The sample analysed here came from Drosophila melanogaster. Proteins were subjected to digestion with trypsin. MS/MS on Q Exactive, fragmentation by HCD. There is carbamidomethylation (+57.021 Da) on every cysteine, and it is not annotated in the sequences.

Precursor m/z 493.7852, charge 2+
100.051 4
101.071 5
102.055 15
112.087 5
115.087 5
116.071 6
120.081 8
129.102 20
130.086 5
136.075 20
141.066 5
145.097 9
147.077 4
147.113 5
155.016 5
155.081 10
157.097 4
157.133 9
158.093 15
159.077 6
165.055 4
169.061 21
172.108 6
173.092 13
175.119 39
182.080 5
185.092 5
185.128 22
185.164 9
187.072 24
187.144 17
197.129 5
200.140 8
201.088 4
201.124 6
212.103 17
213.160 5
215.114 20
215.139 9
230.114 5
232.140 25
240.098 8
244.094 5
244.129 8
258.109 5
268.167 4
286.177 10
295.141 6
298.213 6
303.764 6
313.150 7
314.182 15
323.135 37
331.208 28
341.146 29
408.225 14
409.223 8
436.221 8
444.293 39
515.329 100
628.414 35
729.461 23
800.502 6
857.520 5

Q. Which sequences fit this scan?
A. EGATLALVGR
Reliability: 99%

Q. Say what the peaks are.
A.
| m/z | ion |
|---|---|
| 175.119 | y1 |
| 232.140 | y2 |
| 331.208 | y3 |
| 444.293 | y4 |
| 515.329 | y5 |
| 628.414 | y6 |
| 729.461 | y7 |
| 800.502 | y8 |
| 857.520 | y9 |
| 187.072 | b2 |
| 258.109 | b3 |
| 158.093 | y1-17 |
| 215.114 | y2-17 |
| 314.182 | y3-17 |
| 169.061 | b2-18 |
| 240.098 | b3-18 |
| 341.146 | b4-18 |
| 102.055 | a1 |
| 159.077 | a2 |
| 230.114 | a3 |
| 129.102 | int VG-28 |
| 145.097 | int AT-28 |
| 155.081 | int AT-18 |
| 157.097 | int VG |
| 157.133 | int LA-28 |
| 173.092 | int AT |
| 185.128 | int LA |
| 185.164 | int LV-28 |
| 187.144 | int TL-28 |
| 197.129 | int TL-18 |
| 213.160 | int LV |
| 215.139 | int TL |
| 268.167 | int ATL-18 |
| 286.177 | int ATL |
| 298.213 | int LAL |
| 112.087 | Imm-R-17 |

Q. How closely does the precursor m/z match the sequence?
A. The deviation from the calculated m/z of 493.7851 is +0.2 ppm.

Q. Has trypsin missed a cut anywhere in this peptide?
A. No.